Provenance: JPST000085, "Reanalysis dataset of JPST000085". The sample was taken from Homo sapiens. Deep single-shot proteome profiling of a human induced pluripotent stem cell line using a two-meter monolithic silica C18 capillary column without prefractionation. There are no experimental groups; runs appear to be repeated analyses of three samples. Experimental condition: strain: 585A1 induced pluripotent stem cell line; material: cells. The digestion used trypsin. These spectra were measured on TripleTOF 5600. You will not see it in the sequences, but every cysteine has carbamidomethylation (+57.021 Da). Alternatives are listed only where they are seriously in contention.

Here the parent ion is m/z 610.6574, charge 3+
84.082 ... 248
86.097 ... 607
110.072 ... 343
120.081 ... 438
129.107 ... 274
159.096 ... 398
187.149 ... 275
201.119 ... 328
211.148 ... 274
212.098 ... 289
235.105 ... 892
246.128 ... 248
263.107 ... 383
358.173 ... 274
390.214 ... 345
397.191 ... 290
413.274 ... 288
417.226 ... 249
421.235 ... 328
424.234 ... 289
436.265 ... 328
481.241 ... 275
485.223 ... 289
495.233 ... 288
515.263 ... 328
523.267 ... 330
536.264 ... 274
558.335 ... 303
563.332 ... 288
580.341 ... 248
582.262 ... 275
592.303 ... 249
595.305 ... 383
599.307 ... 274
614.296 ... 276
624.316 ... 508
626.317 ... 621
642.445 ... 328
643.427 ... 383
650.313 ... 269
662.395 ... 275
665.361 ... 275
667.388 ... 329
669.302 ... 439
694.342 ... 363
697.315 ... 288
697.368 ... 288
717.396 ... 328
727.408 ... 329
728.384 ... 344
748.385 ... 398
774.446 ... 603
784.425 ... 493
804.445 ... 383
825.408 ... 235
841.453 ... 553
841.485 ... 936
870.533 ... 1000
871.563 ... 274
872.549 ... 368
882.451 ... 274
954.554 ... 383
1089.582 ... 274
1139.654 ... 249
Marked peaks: 558.335 is y5+; 841.453 is y7+ +PW; 421.235 is y7++; 954.554 is y8+ +L; 1139.654 is y10+ +GK; 662.395 is y12++ +LA; 784.425 is y14++ +ED; 263.107 is b2+ +DF; 235.105 is a2+; 84.082 is imm. K-NH3; 86.097 is imm. L/I; 120.081 is imm. F
Candidates, best first:
#1 DFEDLAGKLPWSNPLK (highly likely)
Calculated mass: 1828.9359 Da
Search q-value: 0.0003
Protein's organism: Homo sapiens
Observed mass: 1828.950 Da
Residues whose order the peaks leave open: D1-F2, E3-D4, L5-A6, G7-K8, P10-W11, S12-K16